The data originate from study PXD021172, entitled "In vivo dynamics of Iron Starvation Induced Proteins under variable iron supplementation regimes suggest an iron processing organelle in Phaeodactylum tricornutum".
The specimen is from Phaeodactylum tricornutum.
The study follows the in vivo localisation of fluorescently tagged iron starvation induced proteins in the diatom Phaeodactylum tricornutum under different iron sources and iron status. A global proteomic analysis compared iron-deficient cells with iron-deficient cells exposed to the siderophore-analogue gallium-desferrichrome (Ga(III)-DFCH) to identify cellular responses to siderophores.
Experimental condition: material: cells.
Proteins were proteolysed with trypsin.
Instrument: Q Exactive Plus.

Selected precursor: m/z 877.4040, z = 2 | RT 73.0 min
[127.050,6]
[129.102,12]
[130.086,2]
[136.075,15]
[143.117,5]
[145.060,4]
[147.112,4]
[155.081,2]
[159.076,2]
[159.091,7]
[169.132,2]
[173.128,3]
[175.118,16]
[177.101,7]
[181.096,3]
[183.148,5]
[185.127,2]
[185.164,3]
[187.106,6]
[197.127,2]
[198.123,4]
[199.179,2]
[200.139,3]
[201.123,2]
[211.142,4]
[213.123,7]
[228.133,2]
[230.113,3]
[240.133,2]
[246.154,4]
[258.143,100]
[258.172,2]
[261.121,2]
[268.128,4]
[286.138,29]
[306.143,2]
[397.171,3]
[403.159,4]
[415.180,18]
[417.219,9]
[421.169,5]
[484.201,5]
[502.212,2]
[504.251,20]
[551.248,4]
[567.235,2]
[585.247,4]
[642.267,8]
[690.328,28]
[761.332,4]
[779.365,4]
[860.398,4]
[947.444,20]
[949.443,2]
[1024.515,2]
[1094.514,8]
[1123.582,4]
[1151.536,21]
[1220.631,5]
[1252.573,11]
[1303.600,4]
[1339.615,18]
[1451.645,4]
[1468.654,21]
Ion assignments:
145.060  a1
159.076  internal TG
159.091  immonium W
175.118  y1
246.154  y2
258.143  a2
268.128  b2-H2O
286.138  b2
306.143  internal TGF
397.171  b3-H2O
415.180  b3
417.219  y4
484.201  b4-H2O
502.212  b4
504.251  y5
585.247  b5-H2O
642.267  b6-H2O
690.328  y6
947.444  y8
1094.514  y9
1151.536  y10
1252.573  y11
1339.615  y12
1451.645  y13-NH3
1468.654  y13
Likeliest peptide: D(+57.02)IESTGFAWWSGNAR (weak) or (+57.02)-DIESTGFAWWSGNAR (very weak)
Observed mass: 1752.793 Da